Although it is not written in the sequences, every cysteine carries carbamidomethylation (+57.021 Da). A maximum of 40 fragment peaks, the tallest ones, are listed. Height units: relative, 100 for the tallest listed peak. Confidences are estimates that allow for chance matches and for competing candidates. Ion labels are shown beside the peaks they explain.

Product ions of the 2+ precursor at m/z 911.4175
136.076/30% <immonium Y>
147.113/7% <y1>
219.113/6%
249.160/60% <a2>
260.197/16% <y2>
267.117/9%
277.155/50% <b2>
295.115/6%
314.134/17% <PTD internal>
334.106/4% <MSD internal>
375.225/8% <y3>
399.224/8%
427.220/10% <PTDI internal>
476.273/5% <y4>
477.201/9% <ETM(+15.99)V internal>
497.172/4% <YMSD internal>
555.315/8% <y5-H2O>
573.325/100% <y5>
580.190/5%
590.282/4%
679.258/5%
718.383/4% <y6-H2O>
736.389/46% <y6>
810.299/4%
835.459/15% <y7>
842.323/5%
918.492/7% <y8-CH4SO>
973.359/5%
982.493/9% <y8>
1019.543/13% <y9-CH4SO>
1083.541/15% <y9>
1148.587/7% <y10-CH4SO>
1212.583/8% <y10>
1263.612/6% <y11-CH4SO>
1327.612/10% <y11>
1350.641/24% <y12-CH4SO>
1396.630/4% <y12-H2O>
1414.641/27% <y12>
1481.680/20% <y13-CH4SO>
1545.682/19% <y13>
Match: IYMSDETM(+15.99)VYPTDIK (prob. 99%)
Mods: oxidation on M8
Chemical formula: C80H124N16O28S2
Share of listed intensity explained: 91%
Bonds covered: 13 of 14
Protein match: Protein yellow (LOC113498622, A0A7E5W1J7)
Measured neutral mass: 1820.820 Da
Stretches of unproven order: I1-Y2

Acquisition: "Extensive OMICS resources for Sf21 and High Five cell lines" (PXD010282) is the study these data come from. Organisms in this study: Spodoptera frugiperda and Trichoplusia ni. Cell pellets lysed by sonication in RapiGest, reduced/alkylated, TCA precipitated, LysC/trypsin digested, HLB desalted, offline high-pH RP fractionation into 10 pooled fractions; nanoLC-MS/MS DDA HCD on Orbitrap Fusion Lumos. Recorded for this sample: strain: High Five; material: cells; extract: tryptic peptides, high pH reversed-phase prefractionated; method: MaxQuant Andromeda peak list, HCD FTMS. Enzymatic digestion was performed using trypsin. Fragments with a clear isotope pattern were recalculated as singly charged ions.